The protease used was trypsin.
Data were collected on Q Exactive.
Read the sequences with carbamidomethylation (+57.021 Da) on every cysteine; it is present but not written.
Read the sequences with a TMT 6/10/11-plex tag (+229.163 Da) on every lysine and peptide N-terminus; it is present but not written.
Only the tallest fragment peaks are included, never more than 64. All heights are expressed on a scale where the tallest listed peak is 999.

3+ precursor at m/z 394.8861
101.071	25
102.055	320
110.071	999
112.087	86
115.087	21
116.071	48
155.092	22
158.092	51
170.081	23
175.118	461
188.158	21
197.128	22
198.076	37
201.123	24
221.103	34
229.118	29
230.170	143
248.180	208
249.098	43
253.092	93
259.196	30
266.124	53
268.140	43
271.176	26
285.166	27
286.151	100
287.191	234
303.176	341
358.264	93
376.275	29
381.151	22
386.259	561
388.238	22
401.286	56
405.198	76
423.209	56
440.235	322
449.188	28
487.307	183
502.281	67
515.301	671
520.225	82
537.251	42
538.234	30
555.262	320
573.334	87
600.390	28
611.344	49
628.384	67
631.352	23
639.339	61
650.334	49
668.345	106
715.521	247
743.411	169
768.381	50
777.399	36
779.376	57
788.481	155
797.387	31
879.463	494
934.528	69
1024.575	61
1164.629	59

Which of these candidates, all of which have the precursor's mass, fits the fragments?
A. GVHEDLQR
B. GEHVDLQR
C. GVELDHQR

C fits best.

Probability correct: 0.99
Fragment assignments: {"175.118": "y1", "303.176": "y2", "440.235": "y3", "555.262": "y4", "668.345": "y5", "797.387": "y6", "287.191": "b1", "386.259": "b2", "515.301": "b3", "628.384": "b4", "743.411": "b5", "158.092": "y1-NH3", "285.166": "y2-H2O", "286.151": "y2-NH3", "423.209": "y3-NH3", "537.251": "y4-H2O", "538.234": "y4-NH3", "650.334": "y5-H2O", "779.376": "y6-H2O", "259.196": "a1", "358.264": "a2", "487.307": "a3", "600.390": "a4", "201.123": "internal VE-CO", "229.118": "internal VE", "253.092": "internal DH", "266.124": "internal HQ", "381.151": "internal DHQ", "101.071": "imm. Q", "102.055": "imm. E", "110.071": "imm. H", "112.087": "imm. R-NH3", "230.170": "whole tag"}